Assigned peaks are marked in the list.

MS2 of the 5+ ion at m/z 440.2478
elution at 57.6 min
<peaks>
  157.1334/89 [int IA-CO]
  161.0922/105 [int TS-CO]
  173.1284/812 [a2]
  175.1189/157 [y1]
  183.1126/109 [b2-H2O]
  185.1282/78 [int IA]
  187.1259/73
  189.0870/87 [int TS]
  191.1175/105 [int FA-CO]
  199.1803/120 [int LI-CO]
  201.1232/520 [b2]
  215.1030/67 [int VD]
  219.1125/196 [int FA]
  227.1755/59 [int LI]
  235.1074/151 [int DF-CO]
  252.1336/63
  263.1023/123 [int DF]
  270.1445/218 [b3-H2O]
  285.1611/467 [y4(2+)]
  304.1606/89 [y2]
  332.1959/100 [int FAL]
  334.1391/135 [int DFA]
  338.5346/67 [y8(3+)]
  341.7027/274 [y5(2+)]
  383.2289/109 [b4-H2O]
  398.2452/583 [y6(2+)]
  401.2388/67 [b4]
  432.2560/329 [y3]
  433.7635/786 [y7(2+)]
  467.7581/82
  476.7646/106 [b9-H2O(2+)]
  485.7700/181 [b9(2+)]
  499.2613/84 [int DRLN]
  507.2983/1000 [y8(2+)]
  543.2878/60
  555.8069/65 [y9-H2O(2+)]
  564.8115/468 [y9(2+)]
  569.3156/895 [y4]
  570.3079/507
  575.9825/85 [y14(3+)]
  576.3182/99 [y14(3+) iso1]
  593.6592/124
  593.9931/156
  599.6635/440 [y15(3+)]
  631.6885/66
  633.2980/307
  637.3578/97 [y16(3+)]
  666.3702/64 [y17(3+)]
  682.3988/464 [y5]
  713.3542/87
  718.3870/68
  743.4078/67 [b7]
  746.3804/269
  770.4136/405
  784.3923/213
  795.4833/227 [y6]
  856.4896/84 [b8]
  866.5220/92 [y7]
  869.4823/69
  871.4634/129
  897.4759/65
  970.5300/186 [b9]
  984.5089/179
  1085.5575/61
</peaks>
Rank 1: VTSIADRLNVDFALIHKER
Confidence: high, 99%
Mods: none; Calculated monoisotopic mass: 2196.2015 Da; Error: +0.5 ppm; Explained intensity: 78%; Cleavages seen: 16 of 18; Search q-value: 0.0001; Species: Homo sapiens; Order not fixed by the main ion series: V1-T2, D6-R7

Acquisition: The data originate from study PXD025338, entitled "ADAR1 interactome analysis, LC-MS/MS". The sample under study is from Homo sapiens. Digestion enzyme: trypsin. Mass spectrometer Q Exactive, fragmentation HCD.